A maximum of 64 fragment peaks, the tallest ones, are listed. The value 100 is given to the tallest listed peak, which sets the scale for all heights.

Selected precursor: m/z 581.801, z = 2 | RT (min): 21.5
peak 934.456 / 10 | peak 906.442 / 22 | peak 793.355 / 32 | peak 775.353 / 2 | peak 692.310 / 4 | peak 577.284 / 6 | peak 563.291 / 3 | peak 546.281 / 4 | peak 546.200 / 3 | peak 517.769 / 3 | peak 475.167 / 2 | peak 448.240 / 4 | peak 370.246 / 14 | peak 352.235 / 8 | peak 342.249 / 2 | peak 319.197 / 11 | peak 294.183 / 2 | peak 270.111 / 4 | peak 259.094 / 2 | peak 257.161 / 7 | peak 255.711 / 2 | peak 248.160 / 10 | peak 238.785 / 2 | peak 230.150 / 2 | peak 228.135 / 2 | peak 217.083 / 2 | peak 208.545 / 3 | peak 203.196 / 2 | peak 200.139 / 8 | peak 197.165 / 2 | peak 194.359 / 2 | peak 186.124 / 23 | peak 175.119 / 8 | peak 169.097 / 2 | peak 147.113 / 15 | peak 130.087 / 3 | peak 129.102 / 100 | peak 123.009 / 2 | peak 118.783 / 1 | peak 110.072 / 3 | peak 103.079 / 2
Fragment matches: 147.113 [y1 +K], 248.160 [y2 +T], 319.197 [y3 +A], 448.240 [y4 +E], 577.284 [y5 +E], 692.310 [y6 +D], 793.355 [y7 +T], 906.442 [y8 +I], 517.769 [y9²⁺ +K], 546.281 [y10²⁺ +G], 257.161 [b3 +AGK], 370.246 [b4 +I], 129.102 [y1-H2O], 130.087 [y1-NH3], 230.150 [y2-H2O], 775.353 [y7-H2O], 352.235 [b4-H2O], 342.249 [a4], 186.124 [int(GK)], 217.083 [int(TD)], 259.094 [int(EE)], 475.167 [int(TDEE)]
Potential peptides:
1) AGKITDEEATK: 99%
Modifications: none
Elemental formula: C48H83N13O20
Calculated mass: 1161.5877 Da
Matched intensity: 82%
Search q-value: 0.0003
Taxon: Homo sapiens
Measured neutral mass: 1161.587 Da
Stretches of unproven order: none

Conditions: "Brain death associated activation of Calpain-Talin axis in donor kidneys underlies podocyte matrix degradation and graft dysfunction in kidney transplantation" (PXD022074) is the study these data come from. Organism: Homo sapiens. Sample conditions: run type: fraction series; material: kidney cortex biopsy, pooled; fraction: gel slice 09. Digestion was done with trypsin. The data come from Q Exactive HF.